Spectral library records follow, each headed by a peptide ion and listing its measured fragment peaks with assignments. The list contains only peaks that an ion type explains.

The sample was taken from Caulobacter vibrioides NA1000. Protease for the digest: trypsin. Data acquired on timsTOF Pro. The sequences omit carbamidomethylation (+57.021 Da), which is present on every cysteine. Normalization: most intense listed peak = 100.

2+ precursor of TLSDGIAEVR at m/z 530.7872
[846.432,100] [y8]
[644.373,34] [y6]
[759.399,21] [y7]
[474.267,21] [y4]
[274.187,7] [y2]
[587.352,7] [y5]
[828.418,6] [y8-H2O]
[403.230,3] [y3]
[959.514,3] [y9]
[260.085,2] [SDG internal]
[941.512,2] [y9-H2O]
[399.188,2] [b4-H2O]
[302.172,1] [b3]
[457.241,1] [y4-NH3]
[456.212,1] [b5-H2O]
Chance of being right: 0.99

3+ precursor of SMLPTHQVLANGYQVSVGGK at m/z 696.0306
[1754.924,100] [y17]
[546.325,79] [y6]
[894.458,68] [b8]
[795.379,45] [b7]
[1850.966,37] [y18-NH3]
[1008.511,37] [y10]
[877.964,34] [y17 2+]
[674.383,31] [y7]
[657.357,28] [y7-NH3]
[332.164,26] [b3]
[1867.997,26] [y18]
[464.229,21] [PTHQ internal]
[563.290,19] [PTHQV internal]
[1079.551,18] [y11]
[676.378,17] [PTHQVL internal]
[447.256,17] [y5]
[261.155,17] [y3]
[529.292,14] [y6-NH3]
[531.271,13] [b10-NH3 2+]
[1007.541,12] [b9]
[837.450,12] [y8]
[438.726,10] [b8-H2O 2+]
[219.078,10] [b2]
[1078.561,9] [b10]
[588.306,8] [b11-NH3 2+]
[360.225,7] [y4]
Chance of being right: 0.99

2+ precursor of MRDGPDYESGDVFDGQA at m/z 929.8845
[1858.754,100] [parent]
[885.358,36] [b16 2+]
[537.232,32] [y5]
[835.338,26] [b7]
[636.298,20] [y6]
[1322.538,19] [b12]
[964.386,18] [b8]
[390.164,14] [y4]
[672.278,13] [b6]
[1223.468,11] [b11]
[1051.402,11] [b9]
[612.230,10] [b11 2+]
[519.220,6] [y5-H2O]
[372.146,6] [y4-H2O]
Chance of being right: 0.99

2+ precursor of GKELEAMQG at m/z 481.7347
[628.328,100] [b6]
[759.378,40] [b7]
[557.292,31] [b5]
[428.248,30] [b4]
[539.274,16] [b5-H2O]
[443.209,14] [ELEA internal]
[335.140,14] [y3]
[315.164,13] [b3]
[318.113,11] [y3-NH3]
[610.318,11] [b6-H2O]
[741.352,10] [b7-H2O]
[204.099,9] [y2]
[314.167,9] [LEA internal]
Chance of being right: 0.99